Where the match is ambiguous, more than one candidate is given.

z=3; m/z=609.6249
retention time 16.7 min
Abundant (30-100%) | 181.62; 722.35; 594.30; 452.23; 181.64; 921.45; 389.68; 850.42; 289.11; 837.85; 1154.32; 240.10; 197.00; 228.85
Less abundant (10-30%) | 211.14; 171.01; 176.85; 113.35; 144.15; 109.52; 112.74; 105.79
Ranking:
1) HQQQQQQAQQAAGGYR	0.90
Mods: none
Elemental formula: C74H115N29O26
Theoretical neutral mass: 1825.8568 Da
Precursor mass error: -2.2 ppm
Bonds covered: 6 of 15
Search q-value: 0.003
Residues the ladder does not order: H1-Q6, G13-R16
Peak labels:
389.68	b6²⁺
452.23	y4
594.30	y6
722.35	y7
850.42	y8
921.45	y9

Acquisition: The sample material stems from Arabidopsis thaliana. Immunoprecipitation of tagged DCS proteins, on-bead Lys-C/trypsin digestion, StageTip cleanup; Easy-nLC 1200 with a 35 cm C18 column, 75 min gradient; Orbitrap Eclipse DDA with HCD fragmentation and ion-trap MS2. Conditions of this sample: genotype: DCS1 overexpression (YFP tag); treatment: immunoprecipitation bait DCS1 (YFP tag). Enzymatic digestion was performed using trypsin. Fragmentation by HCD.